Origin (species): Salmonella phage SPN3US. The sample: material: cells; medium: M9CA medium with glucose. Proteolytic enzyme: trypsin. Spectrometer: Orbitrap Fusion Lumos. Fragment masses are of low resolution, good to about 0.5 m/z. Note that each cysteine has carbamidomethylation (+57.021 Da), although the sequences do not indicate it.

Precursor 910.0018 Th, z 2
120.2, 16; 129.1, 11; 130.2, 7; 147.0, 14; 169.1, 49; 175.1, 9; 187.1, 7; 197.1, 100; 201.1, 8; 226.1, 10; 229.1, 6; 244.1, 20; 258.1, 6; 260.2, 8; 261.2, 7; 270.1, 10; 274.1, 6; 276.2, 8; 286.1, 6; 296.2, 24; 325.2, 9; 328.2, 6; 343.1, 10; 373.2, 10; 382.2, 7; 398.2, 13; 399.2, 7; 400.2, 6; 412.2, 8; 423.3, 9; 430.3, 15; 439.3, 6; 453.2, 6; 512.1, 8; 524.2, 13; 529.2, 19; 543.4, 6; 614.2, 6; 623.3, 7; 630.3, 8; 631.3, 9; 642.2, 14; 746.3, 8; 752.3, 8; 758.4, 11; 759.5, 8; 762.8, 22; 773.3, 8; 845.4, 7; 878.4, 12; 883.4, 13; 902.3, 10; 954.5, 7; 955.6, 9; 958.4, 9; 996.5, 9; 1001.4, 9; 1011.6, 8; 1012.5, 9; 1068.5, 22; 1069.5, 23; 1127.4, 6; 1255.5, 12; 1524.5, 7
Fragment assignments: 129.1 [y1-H2O+] | 147.0 [y1+ or a2+] | 175.1 [b2+] | 244.1 [b3-H2O+] | 260.2 [y2+] | 343.1 [b4-H2O+] | 373.2 [y3+] | 412.2 [y4-H2O+] | 430.3 [y4+] | 543.4 [y5+] | 630.3 [y6+] | 758.4 [y8+] | 954.5 [y10+] | 1011.6 [y11+] | 1068.5 [y12+]
Peptide call: SSSVGFSVGGPVGASIGLIK
Confidence in the match: 99%
PTMs: none
Elemental formula: C81H135N21O26
Theoretical neutral mass: 1817.9887 Da
Mass error: +0.2 ppm
Cleavages seen: 10 of 19
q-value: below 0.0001
Precursor neutral mass: 1817.989 Da
Stretches of unproven order: S3-V8, P11-V12, G13-A14, I19-K20